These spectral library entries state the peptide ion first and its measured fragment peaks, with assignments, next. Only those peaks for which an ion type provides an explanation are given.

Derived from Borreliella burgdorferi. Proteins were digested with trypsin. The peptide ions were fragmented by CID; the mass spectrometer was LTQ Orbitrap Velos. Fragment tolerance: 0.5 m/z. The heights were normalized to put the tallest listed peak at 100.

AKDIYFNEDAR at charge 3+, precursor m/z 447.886
	[136.11, 7] "imm(Y)"
	[200.20, 7] "b2"
	[246.18, 58] "y2"
	[296.37, 23] "b5++"
	[302.81, 57] "y5++"
	[361.28, 65] "y3"
	[362.35, 8] "y3 iso1"
	[369.73, 47] "b6++"
	[376.36, 88] "y6++"
	[426.77, 52] "b7++"
	[428.34, 50] "b4"
	[442.24, 48] "precursor-H2O+++"
	[457.86, 69] "y7++"
	[490.23, 65] "y4"
	[548.84, 29] "b9++"
	[571.94, 20] "y9++"
	[575.47, 7] "b10-H2O++"
	[591.30, 100] "b5"
	[592.35, 20] "b5 iso1"
	[604.31, 90] "y5"
	[605.32, 16] "y5 iso1"
	[738.36, 37] "b6"
	[739.42, 12] "b6 iso1"
	[751.39, 12] "y6"
Match confidence: high, 99%

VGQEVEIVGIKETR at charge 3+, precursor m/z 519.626
	[276.27, 9] "y2"
	[285.29, 5] "b3"
	[387.31, 18] "y3-H2O"
	[388.31, 3] "y3-H2O iso1"
	[401.93, 8] "y7++"
	[405.23, 3] "y3"
	[414.22, 7] "b4"
	[458.37, 10] "y8++"
	[467.81, 60] "y12+++"
	[523.05, 6] "y9++"
	[533.36, 3] "y4"
	[572.52, 53] "y10++"
	[628.05, 11] "y11-H2O++"
	[637.06, 100] "y11++"
	[701.11, 63] "y12++"
	[703.42, 5] "y6"
	[729.42, 87] "y13++"
Match confidence: high, 99%

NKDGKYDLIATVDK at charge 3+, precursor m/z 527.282
	[361.35, 11] "y3"
	[411.48, 33] "b7++"
	[462.42, 20] "y4"
	[467.66, 25] "b8++"
	[533.32, 43] "y5"
	[534.30, 12] "y5 iso1"
	[543.21, 12] "b5"
	[611.87, 29] "y11++"
	[646.46, 52] "y6"
	[647.49, 19] "y6 iso1"
	[669.39, 100] "y12++"
	[717.64, 24] "b13++"
	[759.45, 35] "y7"
	[874.52, 12] "y8"
Match confidence: high, 99%